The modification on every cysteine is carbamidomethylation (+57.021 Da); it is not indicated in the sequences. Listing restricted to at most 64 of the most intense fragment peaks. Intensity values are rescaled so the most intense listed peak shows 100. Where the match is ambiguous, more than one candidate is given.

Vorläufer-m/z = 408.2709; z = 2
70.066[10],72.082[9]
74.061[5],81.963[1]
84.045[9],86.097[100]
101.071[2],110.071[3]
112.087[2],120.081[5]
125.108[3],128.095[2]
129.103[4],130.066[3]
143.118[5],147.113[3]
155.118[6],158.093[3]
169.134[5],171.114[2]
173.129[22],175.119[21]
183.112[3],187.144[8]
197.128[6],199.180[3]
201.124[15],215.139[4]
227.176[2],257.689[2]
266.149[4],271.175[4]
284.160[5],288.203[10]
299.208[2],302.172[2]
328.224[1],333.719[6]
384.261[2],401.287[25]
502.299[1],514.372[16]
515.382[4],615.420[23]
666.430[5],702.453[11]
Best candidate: LSTLLLR
Conf.: almost certain
Formula: C37H70N10O10
Calculated mass: 814.5276 Da
Error: -0.5 ppm
Bonds covered: 6 of 6
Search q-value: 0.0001
Precursor neutral mass: 814.527 Da
Order not shown by the fragments: none
Peak identities: [(74.061, "imm(T)"), (86.097, "imm(L/I)"), (112.087, "imm(R-NH3)"), (158.093, "y(1)-NH3"), (173.129, "a(2)"), (175.119, "y(1)"), (183.112, "b(2)-H2O"), (187.144, "TL-CO internal"), (197.128, "TL-H2O internal"), (199.180, "LL-CO internal"), (201.124, "b(2)"), (215.139, "TL internal"), (227.176, "LL internal"), (257.689, "y(4)²⁺"), (271.175, "y(2)-NH3"), (284.160, "b(3)-H2O"), (288.203, "y(2)"), (299.208, "y(5)-H2O²⁺"), (302.172, "b(3)"), (328.224, "TLL internal"), (384.261, "y(3)-NH3"), (401.287, "y(3)"), (514.372, "y(4)"), (615.420, "y(5)"), (702.453, "y(6)")]

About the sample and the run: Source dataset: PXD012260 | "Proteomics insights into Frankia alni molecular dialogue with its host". Sample from Frankia alni ACN14a. Digested with trypsin. Acquisition was done on Q Exactive.